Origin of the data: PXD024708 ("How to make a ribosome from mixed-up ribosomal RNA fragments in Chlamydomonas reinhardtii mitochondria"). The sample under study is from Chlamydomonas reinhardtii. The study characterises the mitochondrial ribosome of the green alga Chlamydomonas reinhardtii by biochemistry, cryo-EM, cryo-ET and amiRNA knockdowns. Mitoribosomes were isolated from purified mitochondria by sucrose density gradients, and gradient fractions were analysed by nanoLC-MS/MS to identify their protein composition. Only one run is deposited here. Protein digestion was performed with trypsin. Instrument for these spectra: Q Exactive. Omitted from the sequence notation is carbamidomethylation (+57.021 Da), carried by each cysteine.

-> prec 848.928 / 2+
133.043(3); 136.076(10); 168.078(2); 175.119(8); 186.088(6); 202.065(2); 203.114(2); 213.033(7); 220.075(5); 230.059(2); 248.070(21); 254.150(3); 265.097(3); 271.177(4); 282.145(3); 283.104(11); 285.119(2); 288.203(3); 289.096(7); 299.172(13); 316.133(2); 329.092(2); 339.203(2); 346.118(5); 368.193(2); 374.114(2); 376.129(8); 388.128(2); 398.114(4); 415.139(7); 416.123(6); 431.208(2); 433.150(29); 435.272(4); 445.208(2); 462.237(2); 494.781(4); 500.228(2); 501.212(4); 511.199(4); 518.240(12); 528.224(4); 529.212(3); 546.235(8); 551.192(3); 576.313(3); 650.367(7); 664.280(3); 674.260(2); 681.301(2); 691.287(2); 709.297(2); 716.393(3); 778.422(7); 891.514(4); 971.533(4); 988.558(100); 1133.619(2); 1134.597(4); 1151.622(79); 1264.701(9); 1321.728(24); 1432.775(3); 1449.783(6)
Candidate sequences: {"SCQGIYPLQNTFIR": "99%"}
Chemical formula: C75H117N21O22S
Intensity explained: 85%
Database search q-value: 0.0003
Organism: Chlamydomonas reinhardtii
Measured neutral mass: 1695.841 Da
Order taken from the database: S1-C2, P7-L8, N10-T11
Peak annotations: {"133.04": "C(cam) immonium", "136.08": "Y immonium", "175.12": "y1", "186.09": "internal QG", "220.08": "a2", "230.06": "b2-H2O", "248.07": "b2", "271.18": "y2-NH3", "288.20": "y2", "289.10": "internal CQ", "299.17": "internal QGI", "339.20": "internal PLQ", "346.12": "internal CQG", "376.13": "b3", "415.14": "b4-H2O", "416.12": "b4-NH3", "433.15": "b4", "435.27": "y3", "462.24": "internal QGIY", "494.78": "y8^2", "518.24": "a5", "528.22": "b5-H2O", "529.21": "b5-NH3", "546.24": "b5", "576.31": "y9^2", "650.37": "y5", "681.30": "a6", "691.29": "b6-H2O", "709.30": "b6", "716.39": "y12-H2O^2", "778.42": "y6", "971.53": "y8-NH3", "988.56": "y8", "1133.62": "y9-H2O", "1134.60": "y9-NH3", "1151.62": "y9", "1264.70": "y10", "1321.73": "y11", "1449.78": "y12"}